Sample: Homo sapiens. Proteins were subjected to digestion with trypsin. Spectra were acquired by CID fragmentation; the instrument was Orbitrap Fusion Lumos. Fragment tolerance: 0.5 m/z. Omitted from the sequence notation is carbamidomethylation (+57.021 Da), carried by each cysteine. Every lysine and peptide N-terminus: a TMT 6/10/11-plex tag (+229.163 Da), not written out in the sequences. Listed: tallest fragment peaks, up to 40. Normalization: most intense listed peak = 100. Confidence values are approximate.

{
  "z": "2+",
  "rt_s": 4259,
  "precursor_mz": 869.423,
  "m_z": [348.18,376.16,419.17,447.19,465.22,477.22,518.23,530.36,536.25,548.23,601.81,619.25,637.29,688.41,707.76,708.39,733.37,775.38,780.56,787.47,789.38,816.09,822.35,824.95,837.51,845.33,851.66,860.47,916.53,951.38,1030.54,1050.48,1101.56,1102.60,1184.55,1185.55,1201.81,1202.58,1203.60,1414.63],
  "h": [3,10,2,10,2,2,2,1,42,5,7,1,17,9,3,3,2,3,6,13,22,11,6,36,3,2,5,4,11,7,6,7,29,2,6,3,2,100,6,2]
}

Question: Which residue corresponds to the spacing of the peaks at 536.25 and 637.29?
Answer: The residue mass of threonine (T) is 101.05, which matches the gap of 101.04.

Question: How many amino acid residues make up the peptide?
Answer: Residue count: 14.

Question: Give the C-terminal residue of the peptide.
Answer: A = alanine.

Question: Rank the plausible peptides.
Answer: EETVVENATPDYAA (confident, 99%)

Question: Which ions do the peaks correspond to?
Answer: 536.25 -> y5 | 637.29 -> y6 | 708.39 -> y7 | 822.35 -> y8 | 951.38 -> y9 | 1050.48 -> y10 | 688.41 -> b4 | 787.47 -> b5 | 916.53 -> b6 | 1030.54 -> b7 | 1101.56 -> b8 | 1202.58 -> b9 | 1414.63 -> b11 | 518.23 -> y5-H2O | 619.25 -> y6-H2O | 1184.55 -> b9-H2O | 860.47 -> prec-H2O 2+ | 1102.60 -> b8 iso1 | 1203.60 -> b9 iso1

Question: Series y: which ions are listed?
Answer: y5, y6, y7, y8, y9 and y10.

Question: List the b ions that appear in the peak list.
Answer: b4, b5, b6, b7, b8, b9 and b11.

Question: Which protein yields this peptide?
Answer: Negative elongation factor A (NELFA, Q9H3P2), residues 289 to 302.